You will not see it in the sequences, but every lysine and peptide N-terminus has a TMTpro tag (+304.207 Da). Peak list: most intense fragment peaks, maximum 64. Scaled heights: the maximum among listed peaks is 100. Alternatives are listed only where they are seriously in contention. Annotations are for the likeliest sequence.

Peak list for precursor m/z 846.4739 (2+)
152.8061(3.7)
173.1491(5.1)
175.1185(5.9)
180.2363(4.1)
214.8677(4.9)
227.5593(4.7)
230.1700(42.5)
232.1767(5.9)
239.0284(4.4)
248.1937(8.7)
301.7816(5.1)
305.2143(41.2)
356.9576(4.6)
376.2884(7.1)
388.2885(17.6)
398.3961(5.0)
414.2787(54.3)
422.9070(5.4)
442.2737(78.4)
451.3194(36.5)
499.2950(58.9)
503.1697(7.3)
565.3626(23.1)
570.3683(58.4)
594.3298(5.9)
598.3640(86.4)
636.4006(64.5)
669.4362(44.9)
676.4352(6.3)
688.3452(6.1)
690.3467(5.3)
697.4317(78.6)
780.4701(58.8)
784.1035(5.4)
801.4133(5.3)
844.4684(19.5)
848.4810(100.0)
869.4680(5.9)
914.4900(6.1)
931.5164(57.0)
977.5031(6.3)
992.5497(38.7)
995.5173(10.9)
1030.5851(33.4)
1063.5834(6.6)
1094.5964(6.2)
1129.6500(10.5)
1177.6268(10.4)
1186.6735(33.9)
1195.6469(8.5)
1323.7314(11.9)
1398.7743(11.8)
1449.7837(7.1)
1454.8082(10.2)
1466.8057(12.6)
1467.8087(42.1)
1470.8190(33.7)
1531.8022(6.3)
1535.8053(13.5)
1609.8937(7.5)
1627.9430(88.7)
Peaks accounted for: 848.4810 y5, 598.3640 b3, 697.4317 b4, 442.2737 b1, 636.4006 y3, 499.2950 b2, 780.4701 b5-CH4SO, 570.3683 a3, 931.5164 y6-CH4SO, 414.2787 a1, 669.4362 a4, 305.2143 intact tag, 992.5497 b7-CH4SO, 451.3194 y1, 1186.6735 y9-CH4SO, 1030.5851 y7-CH4SO, 565.3626 y2, 844.4684 b5, 995.5173 y6, 1129.6500 y8-CH4SO, 1177.6268 b9-CH4SO, 1063.5834 b8-CH4SO, 977.5031 y6-H2O
Interpretation: HGVVM(+15.99)PDANK
Estimated confidence: 99%
Formula: C61[13C]14H124N16[15N]4O21S; Calculated monoisotopic mass: 1690.9322 Da; Protein match: Methylmalonate-semialdehyde/malonate-semialdehyde dehydrogenase [acylating], mitochondrial (Aldh6a1, Q9EQ20); Protein positions: 289-298; Organism: Mus musculus; Termini: one end was not made by the enzyme; Order not fixed by the main ion series: P6-D7

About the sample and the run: The sample is from Mus musculus. Sample conditions: strain: C57BL/6J; genotype: wild type; mixed in run: ages 6, 15, 24 and 30 months. Cleaved with trypsin. Spectrometer: Orbitrap Fusion Lumos.